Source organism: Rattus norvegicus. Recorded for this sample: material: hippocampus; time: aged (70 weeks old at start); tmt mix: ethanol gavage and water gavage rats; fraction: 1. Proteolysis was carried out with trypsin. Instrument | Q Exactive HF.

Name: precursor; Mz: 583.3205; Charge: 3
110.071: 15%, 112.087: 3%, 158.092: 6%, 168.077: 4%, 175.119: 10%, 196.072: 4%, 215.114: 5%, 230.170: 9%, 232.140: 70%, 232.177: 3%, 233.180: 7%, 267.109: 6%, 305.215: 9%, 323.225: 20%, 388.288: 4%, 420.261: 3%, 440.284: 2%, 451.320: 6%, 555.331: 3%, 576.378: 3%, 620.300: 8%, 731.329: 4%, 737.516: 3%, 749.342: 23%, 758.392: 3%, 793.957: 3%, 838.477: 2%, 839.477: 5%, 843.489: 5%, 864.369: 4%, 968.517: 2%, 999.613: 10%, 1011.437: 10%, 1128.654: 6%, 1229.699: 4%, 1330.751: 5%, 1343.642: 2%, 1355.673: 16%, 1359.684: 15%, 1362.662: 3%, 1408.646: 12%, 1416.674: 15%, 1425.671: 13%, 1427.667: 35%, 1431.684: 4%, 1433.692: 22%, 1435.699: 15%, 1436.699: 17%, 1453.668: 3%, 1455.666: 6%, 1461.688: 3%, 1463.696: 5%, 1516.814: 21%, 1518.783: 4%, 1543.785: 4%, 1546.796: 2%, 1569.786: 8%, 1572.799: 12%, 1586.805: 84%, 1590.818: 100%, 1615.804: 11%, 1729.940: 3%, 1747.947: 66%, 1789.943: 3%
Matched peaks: y1 +R (175.119), y2 +G (232.140), y6 (620.300), y7 +E (749.342), y8 +D (864.369), y9 +F (1011.437), b1 +[TMTpro]-K[TMTpro] (737.516), b3 +FD (999.613), b4 +E (1128.654), b5 +T (1229.699), b6 +T (1330.751), b8 +AD (1516.814), y1-NH3 (158.092), y2-NH3 (215.114), y7-H2O (731.329), precursor (1747.947), imm(R-NH3) (112.087), tag ion (305.215)
Candidates:
* [TMTpro]-K[TMTpro]FDETTADGR [99%]
Molecular formula: C63[13C]14H124N16[15N]4O25; Error: -0.1 ppm; Bond coverage: 8 of 9; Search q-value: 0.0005; Protein match: Fatty acid-binding protein 5 (Fabp5, P55053); Residues: 72-81; Residues whose order the peaks leave open: A7-D8